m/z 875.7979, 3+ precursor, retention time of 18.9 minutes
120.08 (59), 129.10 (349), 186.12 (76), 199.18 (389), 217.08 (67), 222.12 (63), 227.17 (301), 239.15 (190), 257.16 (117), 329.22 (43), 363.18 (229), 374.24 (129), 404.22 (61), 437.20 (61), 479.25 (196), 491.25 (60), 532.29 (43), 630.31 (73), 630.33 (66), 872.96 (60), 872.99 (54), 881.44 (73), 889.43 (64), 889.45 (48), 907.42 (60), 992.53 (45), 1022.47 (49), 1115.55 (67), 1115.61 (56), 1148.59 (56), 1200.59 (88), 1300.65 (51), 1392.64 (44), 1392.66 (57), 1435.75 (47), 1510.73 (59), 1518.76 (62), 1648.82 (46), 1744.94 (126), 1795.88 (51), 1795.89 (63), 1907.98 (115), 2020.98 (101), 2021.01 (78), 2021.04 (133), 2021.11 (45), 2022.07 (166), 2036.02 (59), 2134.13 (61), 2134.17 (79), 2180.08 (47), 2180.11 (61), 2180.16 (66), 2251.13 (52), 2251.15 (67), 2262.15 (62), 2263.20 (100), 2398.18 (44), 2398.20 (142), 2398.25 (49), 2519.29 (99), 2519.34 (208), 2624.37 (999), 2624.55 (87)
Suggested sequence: LIFAGKQLEDGRTLSDYNIQKES
Probability correct: 0.90
Alternative assignments: none in contention
Mods: none | Monoisotopic mass: 2624.3446 Da | Share of listed intensity explained: 32% | Cleavages seen: 8 of 22 | Precursor neutral mass: 2624.372 Da | Order not fixed by the main ion series: A4-D10, G11-D16, K21-S23
Assignments:
a2 199.18
y2-H2O 217.08
b2 227.17
int. AGK 257.16
y3 363.18
b3 374.24
int. FAGK 404.22
y4 491.25
b16 2+ 872.96
y7 881.44
b10 1115.61
y12-H2O 1435.75
y13 1510.73
b16 1744.94
b17 1907.98
b18 2022.07
b20 2263.20

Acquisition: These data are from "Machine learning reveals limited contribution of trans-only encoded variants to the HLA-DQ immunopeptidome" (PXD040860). Sample species: Homo sapiens. Which protease was used? None; the peptides were measured undigested. What were the spectra measured on? TripleTOF 5600.